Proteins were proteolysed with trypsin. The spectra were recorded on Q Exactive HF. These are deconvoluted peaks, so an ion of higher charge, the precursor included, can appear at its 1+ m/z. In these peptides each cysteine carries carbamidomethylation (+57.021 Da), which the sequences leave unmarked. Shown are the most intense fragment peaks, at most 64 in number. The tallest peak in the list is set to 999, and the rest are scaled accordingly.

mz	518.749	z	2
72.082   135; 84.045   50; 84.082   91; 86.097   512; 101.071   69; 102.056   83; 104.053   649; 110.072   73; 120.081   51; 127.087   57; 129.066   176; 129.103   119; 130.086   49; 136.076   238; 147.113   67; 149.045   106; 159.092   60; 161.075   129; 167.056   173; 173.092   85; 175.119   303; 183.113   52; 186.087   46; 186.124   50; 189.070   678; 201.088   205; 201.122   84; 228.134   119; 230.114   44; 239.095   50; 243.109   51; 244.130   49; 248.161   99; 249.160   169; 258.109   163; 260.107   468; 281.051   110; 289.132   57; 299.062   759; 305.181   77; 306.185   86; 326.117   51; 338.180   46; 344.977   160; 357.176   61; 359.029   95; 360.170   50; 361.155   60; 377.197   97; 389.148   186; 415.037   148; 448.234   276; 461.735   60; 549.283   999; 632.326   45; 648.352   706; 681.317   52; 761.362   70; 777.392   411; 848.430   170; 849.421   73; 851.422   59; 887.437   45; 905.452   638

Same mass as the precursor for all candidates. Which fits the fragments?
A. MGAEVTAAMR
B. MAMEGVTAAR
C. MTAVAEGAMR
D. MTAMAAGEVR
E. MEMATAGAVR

A; MGAEVTAAMR. b and y ion matches: 11 for A, 2 for B, 3 for C, 2 for D and 2 for E.

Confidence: firm, 99%
Matched peaks:
* 549.283 = y(5)
* 648.352 = y(6)
* 189.070 = b(2)
* 104.053 = Imm-M
* 905.452 = y(9)
* 260.107 = b(3)
* 777.392 = y(7)
* 175.119 = y(1)
* 448.234 = y(4)
* 201.088 = int. AE
* 389.148 = b(4)
* 129.066 = int. GA
* 848.430 = y(8)
* 258.109 = int. GAE
* 72.082 = Imm-V
* 161.075 = a(2)
* 377.197 = y(3)
* 173.092 = int. TA
* 201.122 = int. VT
* 102.056 = Imm-E
* 101.071 = int. GA-CO
* 357.176 = int. GAEV
* 361.155 = a(4)
* 289.132 = y(2)-NH3
* 183.113 = int. VT-H2O
* 84.045 = Imm-E-H2O
* 360.170 = y(3)-NH3
* 244.130 = int. TAA
* 887.437 = y(9)-H2O